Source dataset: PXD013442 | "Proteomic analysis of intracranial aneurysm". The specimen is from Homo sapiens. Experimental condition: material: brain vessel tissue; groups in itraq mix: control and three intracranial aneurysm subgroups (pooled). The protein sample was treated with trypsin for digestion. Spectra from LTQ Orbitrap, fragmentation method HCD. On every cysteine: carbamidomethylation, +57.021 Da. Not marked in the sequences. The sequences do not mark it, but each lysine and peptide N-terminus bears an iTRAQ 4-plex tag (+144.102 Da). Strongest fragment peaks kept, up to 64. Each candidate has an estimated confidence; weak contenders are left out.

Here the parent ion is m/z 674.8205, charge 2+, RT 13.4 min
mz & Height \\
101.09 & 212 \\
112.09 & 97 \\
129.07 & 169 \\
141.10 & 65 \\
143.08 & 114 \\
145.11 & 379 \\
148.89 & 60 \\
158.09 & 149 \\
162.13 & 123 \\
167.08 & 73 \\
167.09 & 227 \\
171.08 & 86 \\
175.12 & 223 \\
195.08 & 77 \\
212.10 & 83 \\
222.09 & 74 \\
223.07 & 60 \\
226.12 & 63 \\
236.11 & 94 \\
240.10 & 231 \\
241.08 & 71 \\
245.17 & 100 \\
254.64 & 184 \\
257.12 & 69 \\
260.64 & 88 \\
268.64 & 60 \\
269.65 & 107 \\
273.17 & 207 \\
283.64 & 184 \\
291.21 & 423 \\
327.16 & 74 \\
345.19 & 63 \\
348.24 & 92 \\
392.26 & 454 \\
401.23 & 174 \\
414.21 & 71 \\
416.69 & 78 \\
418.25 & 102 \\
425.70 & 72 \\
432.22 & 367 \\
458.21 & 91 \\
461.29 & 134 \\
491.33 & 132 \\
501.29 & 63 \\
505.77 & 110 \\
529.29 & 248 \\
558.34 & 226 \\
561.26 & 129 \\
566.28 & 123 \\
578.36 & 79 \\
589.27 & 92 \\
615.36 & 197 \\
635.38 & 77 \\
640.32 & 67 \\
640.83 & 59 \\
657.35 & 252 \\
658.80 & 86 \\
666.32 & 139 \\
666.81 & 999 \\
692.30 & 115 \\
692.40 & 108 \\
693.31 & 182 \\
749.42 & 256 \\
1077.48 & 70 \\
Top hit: QQQQMEQER (0.99)
Mods: only the fixed ones | Chemical formula: C50[13C]3H89N18[15N]O20S | Calculated monoisotopic mass: 1347.6323 Da | Explained intensity: 29% | Bond coverage: 7 of 8 | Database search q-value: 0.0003 | Precursor neutral mass: 1347.626 Da | Residues the ladder does not order: Q7-E8
Interpreted peaks: 175.12 = y1, 432.22 = y3, 561.26 = y4, 692.30 = y5, 273.17 = b1, 401.23 = b2, 529.29 = b3, 657.35 = b4, 158.09 = y1-NH3, 414.21 = y3-H2O, 640.32 = b4-NH3, 245.17 = a1, 501.29 = a3, 666.32 = p-NH3++, 112.09 = imm. R-NH3, 145.11 = whole tag